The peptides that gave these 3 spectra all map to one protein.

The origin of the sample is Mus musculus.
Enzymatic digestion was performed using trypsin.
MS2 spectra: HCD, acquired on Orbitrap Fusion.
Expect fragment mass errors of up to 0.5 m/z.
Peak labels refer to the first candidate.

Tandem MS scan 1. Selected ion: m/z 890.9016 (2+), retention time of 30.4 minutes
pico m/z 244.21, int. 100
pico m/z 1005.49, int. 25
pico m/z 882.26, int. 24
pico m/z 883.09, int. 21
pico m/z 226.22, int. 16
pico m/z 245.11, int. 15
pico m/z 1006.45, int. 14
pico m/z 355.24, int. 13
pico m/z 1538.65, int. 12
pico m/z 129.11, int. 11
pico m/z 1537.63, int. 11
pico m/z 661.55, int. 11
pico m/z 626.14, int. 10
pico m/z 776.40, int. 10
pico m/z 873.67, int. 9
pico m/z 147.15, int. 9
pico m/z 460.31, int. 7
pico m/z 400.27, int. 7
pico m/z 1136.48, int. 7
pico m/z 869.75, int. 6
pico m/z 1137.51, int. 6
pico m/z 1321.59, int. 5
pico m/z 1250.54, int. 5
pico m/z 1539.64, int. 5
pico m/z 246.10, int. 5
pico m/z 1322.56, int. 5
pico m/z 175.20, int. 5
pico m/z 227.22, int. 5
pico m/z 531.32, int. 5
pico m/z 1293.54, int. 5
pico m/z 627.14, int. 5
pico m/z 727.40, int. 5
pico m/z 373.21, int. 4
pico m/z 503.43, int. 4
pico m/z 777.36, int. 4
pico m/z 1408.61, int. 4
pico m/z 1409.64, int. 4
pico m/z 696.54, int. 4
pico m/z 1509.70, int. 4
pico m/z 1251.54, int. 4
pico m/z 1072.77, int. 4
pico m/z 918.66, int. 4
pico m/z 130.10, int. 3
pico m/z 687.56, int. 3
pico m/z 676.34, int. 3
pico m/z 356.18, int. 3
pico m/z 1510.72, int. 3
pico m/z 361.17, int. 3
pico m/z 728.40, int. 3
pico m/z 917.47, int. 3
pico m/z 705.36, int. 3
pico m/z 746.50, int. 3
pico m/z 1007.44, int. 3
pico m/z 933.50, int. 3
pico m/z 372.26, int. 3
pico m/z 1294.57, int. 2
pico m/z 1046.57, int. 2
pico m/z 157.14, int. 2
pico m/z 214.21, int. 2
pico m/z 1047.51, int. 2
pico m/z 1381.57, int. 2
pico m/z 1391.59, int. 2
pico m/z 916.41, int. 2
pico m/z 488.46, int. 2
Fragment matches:
147.15 → y1 +K
244.21 → y2 +P
373.21 → y3 +E
460.31 → y4 +S
531.32 → y5 +A
776.40 → y7 +MN
1381.57 → y12
214.21 → b2 +RG
400.27 → b3 +W
727.40 → b6 +PET
1005.49 → b8 +YD
1136.48 → b9 +M
1250.54 → b10 +N
1321.59 → b11 +A
661.55 → b11++
1408.61 → b12 +S
1537.63 → b13 +E
226.22 → y2-H2O
355.24 → y3-H2O
1391.59 → b12-NH3
372.26 → a3
1509.70 → a13
129.11 → a1 or y1-H2O
626.14 → b5 or b10++
882.26 → parent-H2O++
777.36 → y7 isotope
1006.45 → b8 isotope
1251.54 → b10 isotope
1322.56 → b11 isotope
1409.64 → b12 isotope
1538.65 → b13 isotope
Best match: RGWPETYDMNASEPK, probability 0.99

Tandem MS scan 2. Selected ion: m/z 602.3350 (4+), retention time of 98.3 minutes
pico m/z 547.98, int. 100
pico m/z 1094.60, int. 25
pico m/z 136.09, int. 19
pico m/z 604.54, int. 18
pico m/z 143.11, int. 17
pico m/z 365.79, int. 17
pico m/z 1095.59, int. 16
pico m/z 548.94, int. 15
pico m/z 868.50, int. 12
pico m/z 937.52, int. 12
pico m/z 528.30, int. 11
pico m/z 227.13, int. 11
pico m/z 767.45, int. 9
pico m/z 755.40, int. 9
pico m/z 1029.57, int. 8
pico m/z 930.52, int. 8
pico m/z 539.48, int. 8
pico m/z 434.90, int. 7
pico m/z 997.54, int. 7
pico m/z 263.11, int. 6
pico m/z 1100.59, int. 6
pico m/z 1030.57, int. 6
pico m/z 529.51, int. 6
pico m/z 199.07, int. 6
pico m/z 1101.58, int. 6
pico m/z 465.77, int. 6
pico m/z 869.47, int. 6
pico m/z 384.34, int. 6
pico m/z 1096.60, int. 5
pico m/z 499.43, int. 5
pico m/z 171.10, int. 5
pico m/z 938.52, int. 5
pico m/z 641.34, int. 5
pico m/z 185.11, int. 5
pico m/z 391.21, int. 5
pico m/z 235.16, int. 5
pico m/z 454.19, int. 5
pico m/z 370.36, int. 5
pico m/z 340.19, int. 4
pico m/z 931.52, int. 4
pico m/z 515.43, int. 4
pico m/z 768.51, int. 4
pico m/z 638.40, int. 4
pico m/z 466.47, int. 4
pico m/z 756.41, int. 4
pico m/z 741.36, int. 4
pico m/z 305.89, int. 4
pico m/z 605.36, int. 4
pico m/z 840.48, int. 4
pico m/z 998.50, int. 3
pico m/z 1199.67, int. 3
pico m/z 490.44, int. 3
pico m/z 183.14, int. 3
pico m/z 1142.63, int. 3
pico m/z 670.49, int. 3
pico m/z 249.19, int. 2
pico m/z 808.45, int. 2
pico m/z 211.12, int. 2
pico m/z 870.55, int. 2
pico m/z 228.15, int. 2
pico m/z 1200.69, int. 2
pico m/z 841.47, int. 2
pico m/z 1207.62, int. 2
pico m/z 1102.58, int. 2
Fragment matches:
391.21 → y3 +CLR
528.30 → y4 +H
641.34 → y5 +I
755.40 → y6 +N
868.50 → y7 +L
434.90 → y7++
997.54 → y8 +E
1094.60 → y9 +P
547.98 → y9++
1207.62 → y10 +I
604.54 → y10++
171.10 → b2 +GL
808.45 → b8
937.52 → b9 +E
1100.59 → b10 +Y
1199.67 → b11 +V
143.11 → a2
136.09 → immonium Y
756.41 → y6 isotope
869.47 → y7 isotope
938.52 → b9 isotope
998.50 → y8 isotope
1095.59 → y9 isotope
1200.69 → b11 isotope
Best match: GLPLKDALEYVIPELNIHCLR, probability 0.99

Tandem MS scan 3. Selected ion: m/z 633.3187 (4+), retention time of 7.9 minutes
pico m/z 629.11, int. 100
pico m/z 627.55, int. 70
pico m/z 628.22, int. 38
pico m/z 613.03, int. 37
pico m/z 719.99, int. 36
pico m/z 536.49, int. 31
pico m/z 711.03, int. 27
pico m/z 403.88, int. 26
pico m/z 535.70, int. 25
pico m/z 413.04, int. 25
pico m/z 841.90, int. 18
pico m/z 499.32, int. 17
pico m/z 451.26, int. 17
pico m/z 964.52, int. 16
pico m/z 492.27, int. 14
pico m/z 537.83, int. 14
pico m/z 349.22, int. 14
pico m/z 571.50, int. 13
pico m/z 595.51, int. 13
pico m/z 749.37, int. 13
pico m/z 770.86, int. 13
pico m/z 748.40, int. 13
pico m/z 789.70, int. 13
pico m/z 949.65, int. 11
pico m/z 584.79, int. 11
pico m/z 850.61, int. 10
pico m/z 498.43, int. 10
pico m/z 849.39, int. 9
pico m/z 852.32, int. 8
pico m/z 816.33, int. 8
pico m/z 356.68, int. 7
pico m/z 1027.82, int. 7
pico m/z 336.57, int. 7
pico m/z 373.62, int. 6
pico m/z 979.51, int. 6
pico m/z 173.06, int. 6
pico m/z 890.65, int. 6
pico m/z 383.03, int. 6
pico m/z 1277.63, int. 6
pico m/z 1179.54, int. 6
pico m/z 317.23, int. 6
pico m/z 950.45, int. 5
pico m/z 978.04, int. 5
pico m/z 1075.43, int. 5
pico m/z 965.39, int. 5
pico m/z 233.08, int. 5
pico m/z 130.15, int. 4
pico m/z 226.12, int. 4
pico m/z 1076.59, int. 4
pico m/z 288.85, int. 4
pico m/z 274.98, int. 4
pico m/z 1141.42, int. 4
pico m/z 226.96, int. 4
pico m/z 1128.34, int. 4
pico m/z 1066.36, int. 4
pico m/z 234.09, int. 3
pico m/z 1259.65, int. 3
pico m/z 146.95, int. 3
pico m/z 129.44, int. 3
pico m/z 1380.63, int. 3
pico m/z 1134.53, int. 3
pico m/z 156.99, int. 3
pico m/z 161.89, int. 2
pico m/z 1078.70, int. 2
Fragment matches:
146.95 → y1 +K
349.22 → y3 +TT
288.85 → y5++ +VK
317.23 → y6++ +G
748.40 → y7 +D
849.39 → y8 +T
964.52 → y9 +D
1179.54 → y11 +SQ
535.70 → b9++
584.79 → b10++ +P
628.22 → b11++ +S
451.26 → b12+++ +P
719.99 → b13++ +S
841.90 → b15++ +QD
949.65 → b17++ +TD
978.04 → b18++ +G
1027.82 → b19++ +V
130.15 → y1-NH3
1259.65 → y12-NH3
852.32 → b7-NH3
711.03 → b13-H2O++
629.11 → parent-H2O++++
965.39 → y9 isotope
Best match: RDALREQSNPSPSQDTDGVKTTK, probability 0.99

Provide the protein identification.
Signal-induced proliferation-associated 1-like protein 3 (Sipa1l3, G3X9J0).